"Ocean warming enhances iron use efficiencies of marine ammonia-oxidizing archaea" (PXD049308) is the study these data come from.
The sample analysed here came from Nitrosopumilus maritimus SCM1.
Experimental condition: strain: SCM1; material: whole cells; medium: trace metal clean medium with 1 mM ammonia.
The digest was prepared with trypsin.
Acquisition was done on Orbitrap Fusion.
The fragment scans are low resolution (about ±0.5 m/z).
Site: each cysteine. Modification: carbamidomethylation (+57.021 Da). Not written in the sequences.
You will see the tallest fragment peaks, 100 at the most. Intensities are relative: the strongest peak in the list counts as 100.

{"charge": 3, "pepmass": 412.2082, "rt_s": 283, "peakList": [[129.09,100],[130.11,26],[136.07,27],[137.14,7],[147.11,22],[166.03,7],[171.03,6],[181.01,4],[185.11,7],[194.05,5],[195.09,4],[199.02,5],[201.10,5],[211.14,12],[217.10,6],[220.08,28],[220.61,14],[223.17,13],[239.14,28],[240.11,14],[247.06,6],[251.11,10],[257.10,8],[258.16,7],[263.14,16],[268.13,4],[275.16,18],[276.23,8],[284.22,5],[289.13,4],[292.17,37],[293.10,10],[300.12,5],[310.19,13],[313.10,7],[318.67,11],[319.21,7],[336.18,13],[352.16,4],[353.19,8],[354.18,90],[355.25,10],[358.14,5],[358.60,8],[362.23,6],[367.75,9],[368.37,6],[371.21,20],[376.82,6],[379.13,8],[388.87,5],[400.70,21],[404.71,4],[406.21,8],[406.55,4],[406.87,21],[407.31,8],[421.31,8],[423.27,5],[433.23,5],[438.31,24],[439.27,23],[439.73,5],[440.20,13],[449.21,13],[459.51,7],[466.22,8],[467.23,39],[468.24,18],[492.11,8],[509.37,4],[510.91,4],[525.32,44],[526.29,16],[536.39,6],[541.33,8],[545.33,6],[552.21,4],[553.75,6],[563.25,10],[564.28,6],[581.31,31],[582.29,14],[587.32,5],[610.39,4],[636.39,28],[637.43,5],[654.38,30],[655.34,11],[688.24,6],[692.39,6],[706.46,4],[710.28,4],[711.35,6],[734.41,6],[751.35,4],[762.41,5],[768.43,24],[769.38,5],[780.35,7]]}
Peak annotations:
- y1 +K, 147.11
- y2 +K, 275.16
- y3 +Y, 438.31
- y4 +S, 525.32
- y4++, 263.14
- y5 +E, 654.38
- y6 +N, 768.43
- b2 +HT, 239.14
- b3 +D, 354.18
- b4 +I, 467.23
- b5 +N, 581.31
- b6 +E, 710.28
- y1-H2O, 129.09
- y5-H2O, 636.39
- b3-H2O, 336.18
- b4-H2O, 449.21
- b5-H2O, 563.25
- a2, 211.14
- imm. Y, 136.07
- b3 iso1, 355.25
- y4 iso1, 526.29
- b5 iso1, 582.29
- y5-H2O iso1, 637.43
- y5 iso1, 655.34
- y6 iso1, 769.38
Peptide: HTDINESYKK
Assignment confidence: 99%
Modifications: none; Formula: C53H83N15O19; From protein: Prephenate dehydrogenase (Nmar_0545, A9A228); Residues: 264-273; Protein's organism: Nitrosopumilus maritimus; Order taken from the database: H1-T2